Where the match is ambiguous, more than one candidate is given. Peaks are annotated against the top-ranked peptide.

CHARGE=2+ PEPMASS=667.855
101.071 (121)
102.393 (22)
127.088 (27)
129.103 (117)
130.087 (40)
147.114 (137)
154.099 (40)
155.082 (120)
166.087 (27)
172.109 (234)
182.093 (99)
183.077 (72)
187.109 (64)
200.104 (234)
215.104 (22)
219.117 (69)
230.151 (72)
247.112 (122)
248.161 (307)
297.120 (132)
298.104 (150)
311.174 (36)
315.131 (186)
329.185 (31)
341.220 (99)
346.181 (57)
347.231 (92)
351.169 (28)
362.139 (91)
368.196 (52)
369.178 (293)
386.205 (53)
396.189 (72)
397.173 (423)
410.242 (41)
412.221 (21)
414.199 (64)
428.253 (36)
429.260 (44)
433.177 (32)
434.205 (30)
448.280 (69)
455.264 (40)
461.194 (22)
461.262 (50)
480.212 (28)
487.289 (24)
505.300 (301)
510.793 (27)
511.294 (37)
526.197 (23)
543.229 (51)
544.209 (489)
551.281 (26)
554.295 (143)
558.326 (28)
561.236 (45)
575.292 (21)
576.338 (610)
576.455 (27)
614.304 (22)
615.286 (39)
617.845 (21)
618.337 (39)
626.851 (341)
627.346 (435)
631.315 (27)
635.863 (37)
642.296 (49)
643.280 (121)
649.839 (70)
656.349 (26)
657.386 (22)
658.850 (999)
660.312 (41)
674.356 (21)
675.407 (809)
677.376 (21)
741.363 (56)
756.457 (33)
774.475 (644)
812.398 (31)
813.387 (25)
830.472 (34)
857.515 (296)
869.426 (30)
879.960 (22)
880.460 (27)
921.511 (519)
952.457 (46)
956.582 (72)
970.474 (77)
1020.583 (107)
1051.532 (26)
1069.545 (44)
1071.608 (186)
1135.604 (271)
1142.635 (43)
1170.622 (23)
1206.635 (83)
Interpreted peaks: 147.11 = y1, 248.16 = y2, 347.23 = y3, 448.28 = y4, 505.30 = y5, 576.34 = y6, 675.41 = y7, 774.48 = y8, 921.51 = y9, 461.26 = y9^2, 1020.58 = y10, 510.79 = y10^2, 1135.60 = y11, 1206.64 = y12, 200.10 = b2, 315.13 = b3, 414.20 = b4, 561.24 = b5, 129.10 = y1-H2O, 130.09 = y1-NH3, 230.15 = y2-H2O, 487.29 = y5-H2O, 558.33 = y6-H2O, 857.52 = y9-CH4SO, 429.26 = y9-CH4SO^2, 956.58 = y10-CH4SO, 1071.61 = y11-CH4SO, 182.09 = b2-H2O, 183.08 = b2-NH3, 297.12 = b3-H2O, 298.10 = b3-NH3, 396.19 = b4-H2O, 397.17 = b4-NH3, 543.23 = b5-H2O, 544.21 = b5-NH3, 642.30 = b6-H2O, 643.28 = b6-NH3, 741.36 = b7-H2O, 812.40 = b8-H2O, 813.39 = b8-NH3, 869.43 = b9-H2O, 970.47 = b10-H2O, 1069.55 = b11-H2O, 101.07 = a1, 172.11 = a2, 386.21 = a4, 658.85 = prec-H2O^2, 187.11 = int(DV-CO), 215.10 = int(DV), 219.12 = int(VM[+15.9949]-CO), 247.11 = int(VM[+15.9949]), 329.19 = int(VAGT), 346.18 = int(VM[+15.9949]V), 362.14 = int(DVM[+15.9949]), 433.18 = int(ADVM[+15.9949])
Peptide call: QADVM[+15.9949]VVAGTVTK - 99%
Mods: oxidation on M5; Molecular formula: C56H99N15O20S; Theoretical neutral mass: 1333.6912 Da; Intensity explained: 78%; Measured neutral mass: 1333.695 Da

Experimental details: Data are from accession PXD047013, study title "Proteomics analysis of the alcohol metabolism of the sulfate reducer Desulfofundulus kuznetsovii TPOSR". Biological source: Desulfofundulus sp. TPOSR. Sample conditions: strain: TPOSR (DSM 110707); genome: GCF_011393055.1; material: cells; treatment: lactate (20 mM) as electron donor; time: mid-exponential phase. Proteolytic enzyme: trypsin. The peptide ions were fragmented by HCD; the mass spectrometer was Orbitrap Exploris 480.